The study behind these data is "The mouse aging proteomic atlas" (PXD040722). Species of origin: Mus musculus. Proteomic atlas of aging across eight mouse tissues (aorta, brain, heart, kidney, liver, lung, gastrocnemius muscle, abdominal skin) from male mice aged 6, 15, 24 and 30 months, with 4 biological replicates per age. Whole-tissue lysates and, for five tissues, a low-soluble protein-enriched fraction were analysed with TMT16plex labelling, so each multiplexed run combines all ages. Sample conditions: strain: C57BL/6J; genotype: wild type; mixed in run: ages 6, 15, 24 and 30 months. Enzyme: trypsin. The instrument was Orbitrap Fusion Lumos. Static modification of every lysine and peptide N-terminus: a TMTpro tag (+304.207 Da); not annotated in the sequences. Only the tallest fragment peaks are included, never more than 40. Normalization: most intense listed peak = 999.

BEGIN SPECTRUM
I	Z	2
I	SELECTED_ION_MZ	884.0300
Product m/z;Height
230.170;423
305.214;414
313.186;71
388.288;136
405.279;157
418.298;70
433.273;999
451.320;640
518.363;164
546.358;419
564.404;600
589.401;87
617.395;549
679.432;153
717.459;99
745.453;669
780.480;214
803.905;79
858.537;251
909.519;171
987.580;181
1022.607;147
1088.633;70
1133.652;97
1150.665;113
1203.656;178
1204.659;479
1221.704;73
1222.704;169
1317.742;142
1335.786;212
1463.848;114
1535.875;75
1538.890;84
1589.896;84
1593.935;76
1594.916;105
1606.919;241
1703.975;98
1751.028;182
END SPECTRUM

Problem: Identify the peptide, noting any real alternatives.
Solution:
  QLAQIETDLK 0.99

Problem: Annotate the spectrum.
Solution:
305.214,cleaved tag
313.186,internal LAQ
405.279,a1
433.273,b1
451.320,y1
518.363,a2
546.358,b2
564.404,y2
589.401,a3
617.395,b3
679.432,y3
717.459,a4
745.453,b4
780.480,y4
858.537,b5
909.519,y5
987.580,b6
1022.607,y6
1088.633,b7
1150.665,y7
1203.656,b8
1221.704,y8

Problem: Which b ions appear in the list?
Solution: b1, b2, b3, b4, b5, b6, b7 and b8.

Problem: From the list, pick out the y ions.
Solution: y1, y2, y3, y4, y5, y6, y7 and y8.

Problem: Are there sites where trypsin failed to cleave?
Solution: Missed cleavages: none.